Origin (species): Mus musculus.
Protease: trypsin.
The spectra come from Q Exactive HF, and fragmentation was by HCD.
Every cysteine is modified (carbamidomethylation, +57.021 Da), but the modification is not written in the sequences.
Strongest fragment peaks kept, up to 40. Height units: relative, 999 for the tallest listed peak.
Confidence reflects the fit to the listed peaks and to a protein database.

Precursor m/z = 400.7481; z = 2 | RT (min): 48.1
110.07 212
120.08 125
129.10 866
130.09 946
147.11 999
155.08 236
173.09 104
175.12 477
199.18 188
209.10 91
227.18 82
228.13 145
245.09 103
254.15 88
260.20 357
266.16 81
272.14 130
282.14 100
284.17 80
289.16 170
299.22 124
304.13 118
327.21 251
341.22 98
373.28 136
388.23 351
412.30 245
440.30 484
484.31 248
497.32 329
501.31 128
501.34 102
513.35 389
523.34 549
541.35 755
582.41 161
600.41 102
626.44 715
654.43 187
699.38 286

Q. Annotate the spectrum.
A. y1 (147.11), y2 (260.20), y3 (373.28), y4 (501.34), y5 (600.41), y1-H2O (129.10), y1-NH3 (130.09), y4-NH3 (484.31), b3-H2O (282.14), a2 (173.09), VQL internal (341.22)

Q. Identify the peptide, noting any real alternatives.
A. EAVQLLK
Assignment confidence: high, 90%

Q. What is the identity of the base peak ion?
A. Peak m/z 147.11 -> y1: the last residue (K), charge 1+.

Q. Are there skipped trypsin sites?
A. Missed sites: 0.

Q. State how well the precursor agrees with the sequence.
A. Using the theoretical m/z of 400.7475, one obtains an error of +1.6 ppm.

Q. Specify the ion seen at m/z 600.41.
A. mz=600.41; ion=y5; description=the last 5 residues (VQLLK), charge 1+